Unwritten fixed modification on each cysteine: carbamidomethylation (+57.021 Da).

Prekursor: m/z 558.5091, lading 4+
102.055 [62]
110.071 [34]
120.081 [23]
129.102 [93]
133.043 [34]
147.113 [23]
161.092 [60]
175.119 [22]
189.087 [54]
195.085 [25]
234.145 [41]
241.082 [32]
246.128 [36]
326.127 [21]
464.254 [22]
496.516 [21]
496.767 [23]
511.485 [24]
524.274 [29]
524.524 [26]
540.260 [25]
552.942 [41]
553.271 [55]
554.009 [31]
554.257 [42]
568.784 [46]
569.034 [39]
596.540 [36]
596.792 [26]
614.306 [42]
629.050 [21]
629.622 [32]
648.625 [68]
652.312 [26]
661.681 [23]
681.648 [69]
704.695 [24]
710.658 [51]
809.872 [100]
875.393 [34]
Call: TSVGHMPSTKEEGHDFQESK
Estimated confidence: good, 90%
Mods: none
Molecular formula: C93H143N27O35S
Mass error: +5.0 ppm
Explained intensity: 58%
Cleavages seen: 9 of 19
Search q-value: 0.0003
Peptide ends: one end was not made by the enzyme
Residues whose order the peaks leave open: P7-F16, Q17-E18
Explained peaks:
E immonium	102.055
H immonium	110.071
F immonium	120.081
y1-H2O+	129.102
y1+	147.113
a2+	161.092
b2+	189.087
y2+	234.145
y4++	246.128
int. GHM	326.127
y18++++	511.485
precursor-H2O++++	554.009
precursor-H2O++++ isotope	554.257
y16+++	629.622
y17+++	648.625
y18+++	681.648
y19+++	710.658
y14++	809.872
y15++	875.393

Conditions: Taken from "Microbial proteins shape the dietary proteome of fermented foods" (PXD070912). Enzyme: trypsin. Mass spectrometer Orbitrap Exploris 480, fragmentation HCD.